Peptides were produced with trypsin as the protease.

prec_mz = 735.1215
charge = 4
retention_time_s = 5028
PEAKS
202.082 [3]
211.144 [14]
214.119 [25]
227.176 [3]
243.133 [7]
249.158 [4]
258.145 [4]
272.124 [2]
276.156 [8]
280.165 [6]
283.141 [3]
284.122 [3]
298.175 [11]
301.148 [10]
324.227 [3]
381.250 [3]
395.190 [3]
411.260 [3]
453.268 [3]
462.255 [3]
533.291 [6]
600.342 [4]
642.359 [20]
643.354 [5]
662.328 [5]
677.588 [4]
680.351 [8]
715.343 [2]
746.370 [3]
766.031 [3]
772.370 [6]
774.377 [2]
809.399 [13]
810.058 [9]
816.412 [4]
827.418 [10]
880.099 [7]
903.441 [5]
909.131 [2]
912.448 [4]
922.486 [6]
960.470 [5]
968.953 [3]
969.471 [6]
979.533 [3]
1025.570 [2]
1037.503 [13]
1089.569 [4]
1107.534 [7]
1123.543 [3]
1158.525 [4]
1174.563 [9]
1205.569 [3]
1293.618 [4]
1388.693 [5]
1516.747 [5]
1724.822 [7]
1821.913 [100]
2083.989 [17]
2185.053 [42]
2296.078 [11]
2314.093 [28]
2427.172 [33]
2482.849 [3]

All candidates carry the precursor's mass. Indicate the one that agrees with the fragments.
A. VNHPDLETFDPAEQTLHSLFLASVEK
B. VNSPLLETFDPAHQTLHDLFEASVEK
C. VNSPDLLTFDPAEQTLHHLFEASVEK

Candidate B, VNSPLLETFDPAHQTLHDLFEASVEK. Number of matched b and y ions: 4 for A, 18 for B and 8 for C.

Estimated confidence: very strong
Peak annotations:
- int. NS, 202.082
- int. PL, 211.144
- b2, 214.119
- int. LL, 227.176
- int. LE, 243.133
- y2-H2O, 258.145
- y2, 276.156
- int. SPL-H2O, 280.165
- b3-H2O, 283.141
- b3-NH3, 284.122
- int. SPL, 298.175
- b3, 301.148
- int. PLL, 324.227
- int. SPLL, 411.260
- int. PLLE, 453.268
- y4, 462.255
- y5, 533.291
- y6, 662.328
- y7, 809.399
- y14++, 827.418
- y8, 922.486
- y17-NH3++, 960.470
- y9, 1037.503
- y10, 1174.563
- y21-NH3++, 1205.569
- y12, 1388.693
- y13, 1516.747
- y16, 1821.913
- y18, 2083.989
- y19, 2185.053
- y20-H2O, 2296.078
- y20, 2314.093
- y21, 2427.172